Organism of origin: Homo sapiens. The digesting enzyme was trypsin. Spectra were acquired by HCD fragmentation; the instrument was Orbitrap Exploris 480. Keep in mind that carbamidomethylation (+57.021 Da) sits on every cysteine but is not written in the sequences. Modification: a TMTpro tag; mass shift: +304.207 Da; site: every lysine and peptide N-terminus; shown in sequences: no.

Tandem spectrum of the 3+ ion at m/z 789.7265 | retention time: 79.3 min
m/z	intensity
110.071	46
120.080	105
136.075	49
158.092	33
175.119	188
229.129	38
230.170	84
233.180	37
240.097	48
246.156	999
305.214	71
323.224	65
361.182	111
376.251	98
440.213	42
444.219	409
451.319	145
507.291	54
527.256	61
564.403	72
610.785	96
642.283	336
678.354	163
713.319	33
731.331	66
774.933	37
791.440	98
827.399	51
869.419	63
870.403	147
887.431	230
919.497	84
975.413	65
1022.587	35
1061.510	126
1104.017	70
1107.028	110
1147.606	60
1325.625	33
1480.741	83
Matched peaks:
| m/z | ion |
|---|---|
| 175.119 | y1 +R |
| 246.156 | y2 +A |
| 361.182 | y3 +D |
| 887.431 | y8 |
| 444.219 | y8++ |
| 610.785 | y11++ +FAD |
| 376.251 | b1 +A |
| 507.291 | b2 +M |
| 678.354 | b4 +GN |
| 791.440 | b5 +L |
| 919.497 | b6 +Q |
| 1147.606 | b8 +ID |
| 1480.741 | b11 +FAD |
| 1061.510 | b17++ |
| 158.092 | y1-NH3 |
| 229.129 | y2-NH3 |
| 869.419 | y8-H2O |
| 870.403 | y8-NH3 |
| 527.256 | int. PSRAD |
| 642.283 | int. PSRADD |
| 120.080 | immonium F |
| 305.214 | intact tag |
Sequence: AMGNLQIDFADPSRADDAR
Estimated confidence: firm
Other possibilities: none
Elemental formula: C93[13C]7H160N28[15N]2O34S | Precursor error: -1.4 ppm | Share of listed intensity explained: 77% | Cleavages seen: 10 of 18 | Protein: Guanine nucleotide-binding protein G(i) subunit alpha-2 (GNAI2, P04899) | Location: 87-105 | Measured neutral mass: 2366.158 Da